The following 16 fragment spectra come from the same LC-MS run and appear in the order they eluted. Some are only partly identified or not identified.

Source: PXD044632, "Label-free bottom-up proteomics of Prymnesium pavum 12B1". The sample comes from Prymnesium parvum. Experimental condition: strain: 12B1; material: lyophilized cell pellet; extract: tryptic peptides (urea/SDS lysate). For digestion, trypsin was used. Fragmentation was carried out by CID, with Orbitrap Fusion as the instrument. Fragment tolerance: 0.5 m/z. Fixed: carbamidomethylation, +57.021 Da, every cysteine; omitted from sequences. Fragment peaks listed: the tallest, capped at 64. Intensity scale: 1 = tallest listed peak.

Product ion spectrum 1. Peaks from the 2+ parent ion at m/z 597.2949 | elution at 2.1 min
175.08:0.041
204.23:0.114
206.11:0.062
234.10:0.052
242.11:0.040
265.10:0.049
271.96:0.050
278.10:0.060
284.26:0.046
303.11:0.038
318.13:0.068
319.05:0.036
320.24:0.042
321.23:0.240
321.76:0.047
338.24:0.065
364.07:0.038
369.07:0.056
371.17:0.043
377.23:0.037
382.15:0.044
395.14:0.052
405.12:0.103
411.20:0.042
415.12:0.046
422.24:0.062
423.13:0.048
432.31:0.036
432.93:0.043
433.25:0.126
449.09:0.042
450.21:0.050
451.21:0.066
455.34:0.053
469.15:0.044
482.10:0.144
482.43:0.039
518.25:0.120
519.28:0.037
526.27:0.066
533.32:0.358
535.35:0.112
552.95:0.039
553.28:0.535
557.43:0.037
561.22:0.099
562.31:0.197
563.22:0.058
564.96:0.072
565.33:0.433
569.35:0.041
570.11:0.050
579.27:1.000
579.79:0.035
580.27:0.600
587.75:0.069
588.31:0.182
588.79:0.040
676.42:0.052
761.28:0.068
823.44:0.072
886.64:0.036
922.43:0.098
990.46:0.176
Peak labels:
- y2, 204.23
- b4, 371.17
- y4, 433.25
- b5, 518.25
- b5+i, 519.28
- parent-18^2, 588.31
- y6, 676.42
- y7, 823.44
- y8, 922.43
- b9, 990.46
ID: SAIVM(ox)KDNDGK (prob. 30%)

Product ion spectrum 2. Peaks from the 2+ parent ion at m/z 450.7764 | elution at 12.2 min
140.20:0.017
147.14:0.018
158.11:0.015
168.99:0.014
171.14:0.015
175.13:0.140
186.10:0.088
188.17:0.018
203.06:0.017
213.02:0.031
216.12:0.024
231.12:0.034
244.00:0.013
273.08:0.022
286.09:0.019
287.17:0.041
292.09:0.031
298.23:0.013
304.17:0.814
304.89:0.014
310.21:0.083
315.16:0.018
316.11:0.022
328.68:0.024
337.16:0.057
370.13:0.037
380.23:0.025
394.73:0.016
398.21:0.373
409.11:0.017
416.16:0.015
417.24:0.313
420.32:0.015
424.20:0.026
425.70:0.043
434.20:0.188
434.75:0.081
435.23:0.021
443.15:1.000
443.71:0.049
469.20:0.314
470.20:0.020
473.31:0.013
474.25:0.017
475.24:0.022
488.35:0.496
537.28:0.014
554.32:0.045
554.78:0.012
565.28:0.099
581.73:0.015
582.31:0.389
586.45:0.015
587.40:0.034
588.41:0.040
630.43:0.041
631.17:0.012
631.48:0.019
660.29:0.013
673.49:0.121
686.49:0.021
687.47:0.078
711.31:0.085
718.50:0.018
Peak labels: no ion series assigned
ID: none found

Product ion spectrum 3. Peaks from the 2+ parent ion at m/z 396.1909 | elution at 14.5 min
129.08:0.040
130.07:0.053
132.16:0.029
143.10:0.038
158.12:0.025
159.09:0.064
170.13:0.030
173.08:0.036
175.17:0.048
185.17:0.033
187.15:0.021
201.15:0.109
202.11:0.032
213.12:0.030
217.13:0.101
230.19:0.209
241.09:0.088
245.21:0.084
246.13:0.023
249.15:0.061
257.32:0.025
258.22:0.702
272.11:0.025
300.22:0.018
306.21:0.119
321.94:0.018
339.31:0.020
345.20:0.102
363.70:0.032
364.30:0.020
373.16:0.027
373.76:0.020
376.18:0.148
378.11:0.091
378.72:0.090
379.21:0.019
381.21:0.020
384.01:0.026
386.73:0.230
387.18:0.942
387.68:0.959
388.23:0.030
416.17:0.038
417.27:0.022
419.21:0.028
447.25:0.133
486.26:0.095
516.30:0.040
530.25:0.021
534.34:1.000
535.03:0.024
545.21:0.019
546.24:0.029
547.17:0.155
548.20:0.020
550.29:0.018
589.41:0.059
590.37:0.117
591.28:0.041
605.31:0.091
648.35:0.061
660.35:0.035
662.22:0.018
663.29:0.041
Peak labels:
- y1-17, 158.12
- y1, 175.17
- a2, 230.19
- b2-17, 241.09
- b2, 258.22
- b3, 345.20
- y4, 376.18
- parent-18^2, 387.68
- b4, 416.17
- y5, 447.25
- y6-18, 516.30
- y6, 534.34
- y7, 605.31
ID: WASAGSGR (prob. 85%)
Organism: Prymnesium parvum

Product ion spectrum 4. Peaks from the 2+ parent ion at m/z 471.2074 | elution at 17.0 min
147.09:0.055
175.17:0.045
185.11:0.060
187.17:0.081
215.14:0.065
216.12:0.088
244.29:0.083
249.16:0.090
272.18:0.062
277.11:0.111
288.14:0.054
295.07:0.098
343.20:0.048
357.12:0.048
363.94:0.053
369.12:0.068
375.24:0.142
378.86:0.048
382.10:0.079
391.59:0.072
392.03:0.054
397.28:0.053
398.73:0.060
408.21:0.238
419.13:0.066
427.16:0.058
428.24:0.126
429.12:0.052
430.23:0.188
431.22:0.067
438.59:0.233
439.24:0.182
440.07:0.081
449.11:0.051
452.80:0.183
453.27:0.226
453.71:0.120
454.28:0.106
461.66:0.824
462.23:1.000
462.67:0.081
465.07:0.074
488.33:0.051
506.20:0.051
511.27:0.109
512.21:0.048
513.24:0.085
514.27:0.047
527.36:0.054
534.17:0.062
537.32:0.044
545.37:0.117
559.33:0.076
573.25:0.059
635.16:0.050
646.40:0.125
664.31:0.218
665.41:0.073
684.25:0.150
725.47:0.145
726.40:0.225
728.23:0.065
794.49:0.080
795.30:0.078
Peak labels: no ion series assigned
ID: unidentified

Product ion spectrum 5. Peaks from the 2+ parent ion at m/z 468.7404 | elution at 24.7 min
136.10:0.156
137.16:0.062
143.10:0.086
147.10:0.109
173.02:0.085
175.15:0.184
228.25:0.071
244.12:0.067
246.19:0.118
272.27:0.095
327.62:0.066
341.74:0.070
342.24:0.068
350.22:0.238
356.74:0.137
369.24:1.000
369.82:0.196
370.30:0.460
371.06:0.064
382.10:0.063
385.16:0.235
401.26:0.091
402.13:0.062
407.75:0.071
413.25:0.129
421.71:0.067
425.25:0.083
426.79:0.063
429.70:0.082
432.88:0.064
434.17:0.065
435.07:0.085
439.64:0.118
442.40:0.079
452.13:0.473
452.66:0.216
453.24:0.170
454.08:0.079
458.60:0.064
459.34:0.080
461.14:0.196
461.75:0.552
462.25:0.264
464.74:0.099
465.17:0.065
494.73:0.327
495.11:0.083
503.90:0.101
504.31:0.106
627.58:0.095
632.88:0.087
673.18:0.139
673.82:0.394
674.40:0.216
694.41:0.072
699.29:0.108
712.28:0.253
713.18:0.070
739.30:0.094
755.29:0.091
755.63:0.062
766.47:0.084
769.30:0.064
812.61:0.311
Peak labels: no ion series assigned
ID: no confident match

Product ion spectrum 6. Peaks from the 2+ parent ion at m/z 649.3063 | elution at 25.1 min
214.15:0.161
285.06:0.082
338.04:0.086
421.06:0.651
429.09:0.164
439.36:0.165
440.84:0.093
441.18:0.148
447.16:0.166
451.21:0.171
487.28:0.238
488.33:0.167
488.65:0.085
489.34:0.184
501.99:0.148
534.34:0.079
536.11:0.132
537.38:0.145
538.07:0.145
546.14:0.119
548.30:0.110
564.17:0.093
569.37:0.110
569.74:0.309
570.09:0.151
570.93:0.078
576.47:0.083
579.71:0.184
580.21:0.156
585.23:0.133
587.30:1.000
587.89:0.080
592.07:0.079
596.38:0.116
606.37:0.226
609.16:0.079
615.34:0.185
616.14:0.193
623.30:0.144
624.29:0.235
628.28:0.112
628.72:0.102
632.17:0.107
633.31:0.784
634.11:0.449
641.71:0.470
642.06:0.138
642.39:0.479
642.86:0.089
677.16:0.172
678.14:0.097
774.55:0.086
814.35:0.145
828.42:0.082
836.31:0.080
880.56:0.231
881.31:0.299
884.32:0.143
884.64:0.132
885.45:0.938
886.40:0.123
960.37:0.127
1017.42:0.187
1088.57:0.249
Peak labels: no ion series assigned
ID: no peptide assigned

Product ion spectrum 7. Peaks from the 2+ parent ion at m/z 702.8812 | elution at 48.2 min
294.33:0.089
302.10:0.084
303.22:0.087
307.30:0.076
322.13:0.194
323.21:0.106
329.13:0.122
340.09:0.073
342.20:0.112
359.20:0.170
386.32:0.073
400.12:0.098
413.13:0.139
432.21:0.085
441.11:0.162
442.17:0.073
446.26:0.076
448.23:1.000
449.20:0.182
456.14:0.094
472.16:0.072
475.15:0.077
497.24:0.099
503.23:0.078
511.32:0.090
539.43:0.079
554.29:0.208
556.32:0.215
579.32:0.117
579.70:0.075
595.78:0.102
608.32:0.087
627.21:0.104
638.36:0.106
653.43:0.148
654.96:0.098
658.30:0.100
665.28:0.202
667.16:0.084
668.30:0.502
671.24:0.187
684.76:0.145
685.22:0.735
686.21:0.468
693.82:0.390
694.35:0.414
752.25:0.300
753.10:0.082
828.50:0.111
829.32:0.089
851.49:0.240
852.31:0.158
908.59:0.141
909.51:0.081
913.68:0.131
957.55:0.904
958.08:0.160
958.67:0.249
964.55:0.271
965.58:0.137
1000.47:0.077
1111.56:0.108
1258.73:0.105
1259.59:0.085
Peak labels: no ion series assigned
ID: not identified

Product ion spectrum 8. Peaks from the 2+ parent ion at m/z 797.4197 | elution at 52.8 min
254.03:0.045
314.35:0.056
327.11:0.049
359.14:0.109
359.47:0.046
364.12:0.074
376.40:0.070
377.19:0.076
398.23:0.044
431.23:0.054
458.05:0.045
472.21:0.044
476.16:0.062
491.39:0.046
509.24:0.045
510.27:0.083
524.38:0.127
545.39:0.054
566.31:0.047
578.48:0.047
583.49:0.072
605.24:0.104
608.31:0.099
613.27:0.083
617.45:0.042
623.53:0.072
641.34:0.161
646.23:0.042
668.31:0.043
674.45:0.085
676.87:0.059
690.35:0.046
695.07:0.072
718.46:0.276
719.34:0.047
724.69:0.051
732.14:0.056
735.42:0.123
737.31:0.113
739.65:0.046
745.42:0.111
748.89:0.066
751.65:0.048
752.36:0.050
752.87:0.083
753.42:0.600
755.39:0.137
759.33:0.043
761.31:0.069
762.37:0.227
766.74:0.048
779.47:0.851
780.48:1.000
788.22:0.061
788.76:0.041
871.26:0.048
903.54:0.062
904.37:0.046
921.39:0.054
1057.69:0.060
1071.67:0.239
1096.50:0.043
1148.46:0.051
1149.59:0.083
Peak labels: no ion series assigned
ID: unidentified

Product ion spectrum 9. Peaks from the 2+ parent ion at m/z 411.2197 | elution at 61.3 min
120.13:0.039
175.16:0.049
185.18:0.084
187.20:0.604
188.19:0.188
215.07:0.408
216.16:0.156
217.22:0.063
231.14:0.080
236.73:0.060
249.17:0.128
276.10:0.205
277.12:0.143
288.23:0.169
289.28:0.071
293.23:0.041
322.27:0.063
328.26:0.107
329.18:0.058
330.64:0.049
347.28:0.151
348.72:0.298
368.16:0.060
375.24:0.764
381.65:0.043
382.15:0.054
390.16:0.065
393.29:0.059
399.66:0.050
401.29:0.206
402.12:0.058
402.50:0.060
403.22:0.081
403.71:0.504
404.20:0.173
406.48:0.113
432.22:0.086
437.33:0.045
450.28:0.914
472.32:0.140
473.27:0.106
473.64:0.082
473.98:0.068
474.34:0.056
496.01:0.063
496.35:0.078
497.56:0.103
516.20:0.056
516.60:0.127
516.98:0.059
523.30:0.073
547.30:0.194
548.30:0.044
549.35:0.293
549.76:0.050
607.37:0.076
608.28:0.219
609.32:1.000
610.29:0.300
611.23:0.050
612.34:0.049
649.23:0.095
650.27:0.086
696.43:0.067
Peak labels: no ion series assigned
ID: unidentified

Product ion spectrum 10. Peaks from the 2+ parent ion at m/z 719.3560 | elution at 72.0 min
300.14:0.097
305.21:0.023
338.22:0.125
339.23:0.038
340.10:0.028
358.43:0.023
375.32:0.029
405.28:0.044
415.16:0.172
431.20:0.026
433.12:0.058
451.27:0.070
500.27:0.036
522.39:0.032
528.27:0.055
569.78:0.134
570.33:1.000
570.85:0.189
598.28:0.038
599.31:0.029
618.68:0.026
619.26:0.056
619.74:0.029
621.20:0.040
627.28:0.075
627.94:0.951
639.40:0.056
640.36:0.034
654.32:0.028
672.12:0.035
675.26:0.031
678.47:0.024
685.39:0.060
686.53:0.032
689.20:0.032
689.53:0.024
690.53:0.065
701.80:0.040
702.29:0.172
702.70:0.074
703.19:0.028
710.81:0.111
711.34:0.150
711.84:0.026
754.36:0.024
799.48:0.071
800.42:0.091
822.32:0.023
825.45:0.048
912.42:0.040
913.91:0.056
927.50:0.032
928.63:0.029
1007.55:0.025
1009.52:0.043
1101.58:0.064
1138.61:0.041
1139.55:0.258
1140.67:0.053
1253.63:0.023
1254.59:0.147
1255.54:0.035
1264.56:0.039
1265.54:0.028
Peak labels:
- y3, 375.32
- y5, 639.40
- parent-17^2, 711.34
- b9, 799.48
- y6, 825.45
- y7, 912.42
- y12, 1253.63
ID: LAAAAGASWYTAER (prob. 50%)

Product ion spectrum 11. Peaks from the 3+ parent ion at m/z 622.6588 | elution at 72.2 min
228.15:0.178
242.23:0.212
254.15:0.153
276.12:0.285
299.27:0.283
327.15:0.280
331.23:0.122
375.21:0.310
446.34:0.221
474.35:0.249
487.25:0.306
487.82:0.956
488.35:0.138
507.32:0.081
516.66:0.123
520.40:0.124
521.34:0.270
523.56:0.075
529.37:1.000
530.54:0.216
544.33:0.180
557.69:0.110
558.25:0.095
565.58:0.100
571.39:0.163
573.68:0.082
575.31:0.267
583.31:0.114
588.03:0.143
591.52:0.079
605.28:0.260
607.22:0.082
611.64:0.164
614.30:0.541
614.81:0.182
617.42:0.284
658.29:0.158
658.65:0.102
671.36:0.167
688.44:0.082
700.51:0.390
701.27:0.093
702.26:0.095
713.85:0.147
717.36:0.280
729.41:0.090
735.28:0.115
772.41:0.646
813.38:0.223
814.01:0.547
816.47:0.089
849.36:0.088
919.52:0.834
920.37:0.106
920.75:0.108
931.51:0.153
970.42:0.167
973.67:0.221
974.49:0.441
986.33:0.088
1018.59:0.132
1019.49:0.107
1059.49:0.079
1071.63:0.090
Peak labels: no ion series assigned
ID: not identified

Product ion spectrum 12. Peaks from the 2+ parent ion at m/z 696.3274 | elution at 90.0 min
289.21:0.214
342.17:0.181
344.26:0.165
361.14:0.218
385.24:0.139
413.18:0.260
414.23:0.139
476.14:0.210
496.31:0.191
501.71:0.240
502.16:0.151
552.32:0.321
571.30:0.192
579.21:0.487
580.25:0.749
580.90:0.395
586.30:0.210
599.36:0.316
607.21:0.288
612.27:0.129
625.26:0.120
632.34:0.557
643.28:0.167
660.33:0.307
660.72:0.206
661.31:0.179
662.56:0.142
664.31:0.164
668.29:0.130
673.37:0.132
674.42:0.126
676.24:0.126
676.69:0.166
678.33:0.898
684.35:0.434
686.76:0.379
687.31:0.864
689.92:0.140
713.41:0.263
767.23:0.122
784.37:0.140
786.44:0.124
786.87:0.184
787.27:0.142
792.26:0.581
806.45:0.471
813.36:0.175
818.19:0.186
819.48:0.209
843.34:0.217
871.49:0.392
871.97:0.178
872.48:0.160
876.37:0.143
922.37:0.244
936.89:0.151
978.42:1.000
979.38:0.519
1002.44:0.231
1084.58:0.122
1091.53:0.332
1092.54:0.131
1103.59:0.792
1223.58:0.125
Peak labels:
- b3, 289.21
- y9^2, 552.32
- y4, 579.21
- b6, 586.30
- y10^2, 632.34
- y5-17, 676.24
- parent-18^2, 687.31
- y6, 806.45
- b8, 813.36
- y9, 1103.59
ID: GACPSILNPFCR (prob. 65%)

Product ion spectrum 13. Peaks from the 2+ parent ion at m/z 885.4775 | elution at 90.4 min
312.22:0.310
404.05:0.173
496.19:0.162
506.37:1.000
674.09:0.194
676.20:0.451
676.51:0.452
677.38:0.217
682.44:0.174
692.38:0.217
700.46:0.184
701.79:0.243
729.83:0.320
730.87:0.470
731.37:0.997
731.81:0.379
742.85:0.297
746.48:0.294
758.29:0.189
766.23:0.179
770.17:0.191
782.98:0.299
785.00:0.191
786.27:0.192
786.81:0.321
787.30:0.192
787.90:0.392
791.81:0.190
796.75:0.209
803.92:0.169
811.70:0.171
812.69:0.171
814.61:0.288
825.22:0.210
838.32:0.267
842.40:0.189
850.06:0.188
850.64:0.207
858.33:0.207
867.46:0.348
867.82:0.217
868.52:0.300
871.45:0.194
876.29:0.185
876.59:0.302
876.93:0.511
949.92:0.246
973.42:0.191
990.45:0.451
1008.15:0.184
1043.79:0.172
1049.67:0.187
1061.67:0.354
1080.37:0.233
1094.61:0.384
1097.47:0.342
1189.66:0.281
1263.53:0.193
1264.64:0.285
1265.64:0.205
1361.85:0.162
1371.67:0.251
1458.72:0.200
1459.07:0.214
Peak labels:
- b3, 312.22
- y4, 506.37
- y6, 676.51
- y6+i, 677.38
- b7-17, 692.38
- y15^2, 729.83
- y16^2, 786.81
- y9-18, 871.45
- parent-18^2, 876.93
- y10, 990.45
- y11, 1061.67
- b12, 1094.61
- y12, 1189.66
- b14, 1264.64
- b14+i, 1265.64
- b15 or y14, 1361.85
- y15, 1458.72
ID: TPLPTAQATGGVGLPFSR (prob. 90%)
Organism: Prymnesium parvum

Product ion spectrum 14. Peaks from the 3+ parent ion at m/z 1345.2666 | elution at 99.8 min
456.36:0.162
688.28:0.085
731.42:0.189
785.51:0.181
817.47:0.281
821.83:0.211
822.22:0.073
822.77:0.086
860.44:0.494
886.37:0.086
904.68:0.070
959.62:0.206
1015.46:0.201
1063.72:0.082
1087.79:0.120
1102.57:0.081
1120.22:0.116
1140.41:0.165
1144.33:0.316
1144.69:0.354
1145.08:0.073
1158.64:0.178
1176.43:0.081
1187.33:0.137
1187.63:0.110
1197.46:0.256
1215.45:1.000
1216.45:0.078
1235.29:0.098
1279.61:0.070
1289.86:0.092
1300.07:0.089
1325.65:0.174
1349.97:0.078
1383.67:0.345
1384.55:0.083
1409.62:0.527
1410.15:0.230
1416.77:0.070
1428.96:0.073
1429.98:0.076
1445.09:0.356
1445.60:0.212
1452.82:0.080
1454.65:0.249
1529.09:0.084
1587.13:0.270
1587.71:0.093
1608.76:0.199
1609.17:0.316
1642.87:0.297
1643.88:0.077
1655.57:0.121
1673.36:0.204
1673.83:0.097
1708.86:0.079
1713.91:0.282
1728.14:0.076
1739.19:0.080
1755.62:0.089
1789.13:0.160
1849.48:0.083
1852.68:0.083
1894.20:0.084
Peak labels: no ion series assigned
ID: unidentified

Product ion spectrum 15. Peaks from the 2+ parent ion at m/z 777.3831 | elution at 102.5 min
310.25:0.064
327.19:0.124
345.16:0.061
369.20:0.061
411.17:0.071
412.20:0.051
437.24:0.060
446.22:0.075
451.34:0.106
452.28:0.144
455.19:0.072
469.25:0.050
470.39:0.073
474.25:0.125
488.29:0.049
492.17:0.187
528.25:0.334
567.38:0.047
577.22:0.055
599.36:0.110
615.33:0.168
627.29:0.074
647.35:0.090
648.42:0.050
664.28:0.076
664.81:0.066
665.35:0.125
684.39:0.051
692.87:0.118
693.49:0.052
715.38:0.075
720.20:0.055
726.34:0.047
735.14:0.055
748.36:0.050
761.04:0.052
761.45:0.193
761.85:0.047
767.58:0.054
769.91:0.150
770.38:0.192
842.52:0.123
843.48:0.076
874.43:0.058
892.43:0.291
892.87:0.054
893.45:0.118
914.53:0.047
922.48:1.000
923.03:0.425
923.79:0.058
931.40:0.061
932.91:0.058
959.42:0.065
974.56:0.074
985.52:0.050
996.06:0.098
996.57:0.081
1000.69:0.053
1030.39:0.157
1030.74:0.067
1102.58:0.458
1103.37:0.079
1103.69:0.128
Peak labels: no ion series assigned
ID: unknown

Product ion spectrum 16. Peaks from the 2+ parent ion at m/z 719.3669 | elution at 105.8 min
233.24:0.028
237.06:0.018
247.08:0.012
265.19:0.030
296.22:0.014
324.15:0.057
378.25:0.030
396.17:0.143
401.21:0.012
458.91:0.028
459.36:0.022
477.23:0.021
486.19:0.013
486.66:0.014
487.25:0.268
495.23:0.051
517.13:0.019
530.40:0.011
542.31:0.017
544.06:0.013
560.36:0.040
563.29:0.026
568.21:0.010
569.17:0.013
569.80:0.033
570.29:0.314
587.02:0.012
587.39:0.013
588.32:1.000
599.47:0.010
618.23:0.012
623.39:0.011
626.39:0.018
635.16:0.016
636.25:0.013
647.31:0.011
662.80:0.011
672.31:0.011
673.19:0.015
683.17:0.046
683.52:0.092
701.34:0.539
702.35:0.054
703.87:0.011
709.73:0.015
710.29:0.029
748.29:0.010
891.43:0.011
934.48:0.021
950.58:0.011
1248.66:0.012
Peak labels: no ion series assigned
ID: unknown